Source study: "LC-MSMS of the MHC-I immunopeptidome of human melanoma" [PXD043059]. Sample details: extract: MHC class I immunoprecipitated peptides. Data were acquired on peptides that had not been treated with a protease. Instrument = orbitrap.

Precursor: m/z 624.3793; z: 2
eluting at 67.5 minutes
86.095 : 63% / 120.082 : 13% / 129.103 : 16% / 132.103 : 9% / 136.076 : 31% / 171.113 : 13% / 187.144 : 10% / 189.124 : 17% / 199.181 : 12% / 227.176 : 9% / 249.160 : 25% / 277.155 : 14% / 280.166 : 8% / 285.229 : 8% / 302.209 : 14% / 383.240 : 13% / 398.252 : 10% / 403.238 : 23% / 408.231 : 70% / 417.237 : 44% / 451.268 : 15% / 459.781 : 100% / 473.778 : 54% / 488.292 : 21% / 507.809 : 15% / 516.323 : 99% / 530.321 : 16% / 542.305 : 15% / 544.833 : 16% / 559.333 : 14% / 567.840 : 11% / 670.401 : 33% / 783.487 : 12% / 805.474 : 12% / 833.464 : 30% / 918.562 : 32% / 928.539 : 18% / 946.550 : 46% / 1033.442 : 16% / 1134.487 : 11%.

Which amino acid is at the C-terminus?
L/I (leucine or isoleucine).

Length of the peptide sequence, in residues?
The peptide is 11 residues long.

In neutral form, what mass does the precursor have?
Using (m/z − 1.00728) × 2, the mass is 1246.744 Da.

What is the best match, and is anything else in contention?
1. RQLGSKYILGI (high)

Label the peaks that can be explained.
86.095,immonium L/I
132.103,y1
136.076,immonium Y
171.113,y2-H2O
189.124,y2
199.181,int IL-CO
227.176,int IL
249.160,int YI-CO
277.155,int YI
302.209,y3
398.252,b3
408.231,b7-H2O^2
417.237,b7^2
473.778,b8^2
530.321,b9^2
542.305,b5
670.401,b6
805.474,a7
833.464,b7
928.539,b8-H2O
946.550,b8

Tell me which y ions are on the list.
y1, y2 and y3.

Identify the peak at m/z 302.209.
Peak at m/z 302.209, assigned y3: the last 3 residues (LGI), charge 1+.